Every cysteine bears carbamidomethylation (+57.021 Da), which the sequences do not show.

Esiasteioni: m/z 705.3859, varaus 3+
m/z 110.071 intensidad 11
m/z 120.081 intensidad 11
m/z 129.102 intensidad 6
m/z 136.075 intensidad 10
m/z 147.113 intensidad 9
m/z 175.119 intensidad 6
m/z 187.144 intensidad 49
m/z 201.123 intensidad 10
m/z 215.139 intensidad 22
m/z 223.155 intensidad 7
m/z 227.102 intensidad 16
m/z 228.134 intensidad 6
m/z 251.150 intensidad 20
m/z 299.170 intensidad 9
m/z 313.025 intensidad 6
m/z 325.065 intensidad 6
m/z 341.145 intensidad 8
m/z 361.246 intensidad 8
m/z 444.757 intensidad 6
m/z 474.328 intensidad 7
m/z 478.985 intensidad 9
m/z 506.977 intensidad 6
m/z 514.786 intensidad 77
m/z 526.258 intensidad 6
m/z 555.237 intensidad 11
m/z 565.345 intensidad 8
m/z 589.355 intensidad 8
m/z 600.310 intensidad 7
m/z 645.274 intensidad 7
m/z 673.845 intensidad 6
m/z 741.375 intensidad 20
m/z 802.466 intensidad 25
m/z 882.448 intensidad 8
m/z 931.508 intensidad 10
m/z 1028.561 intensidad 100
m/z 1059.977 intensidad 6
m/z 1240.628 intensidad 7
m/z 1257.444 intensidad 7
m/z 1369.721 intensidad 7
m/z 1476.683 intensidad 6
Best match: TILSNQTVDIPENVDITLK with an M+1 precursor (probable, 90%)
Modifications: none
Formula: C92H157N23O33
Calculated monoisotopic mass: 2112.1314 Da
Share of listed intensity explained: 67%
Source protein: Large ribosomal subunit protein uL6 (RPL9, P32969)
Residues: 3-21
Taxon: Homo sapiens
Observed mass: 2113.136 Da (M+1 peak)
Order not fixed by the main ion series: T1-I2, L3-I10, N13-V14, T17-L18
Ions assigned: 129.102 y1-H2O, 147.113 y1, 187.144 a2, 201.123 LS internal, 215.139 b2, 227.102 PE internal, 341.145 PEN internal, 361.246 y3, 474.328 y4, 514.786 y9 2+, 555.237 PENVD internal, 589.355 y5, 741.375 b7-NH3, 802.466 y7, 931.508 y8, 1028.561 y9

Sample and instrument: Taxon: Homo sapiens. Peptides were generated by digestion with trypsin. Fragmentation method: HCD.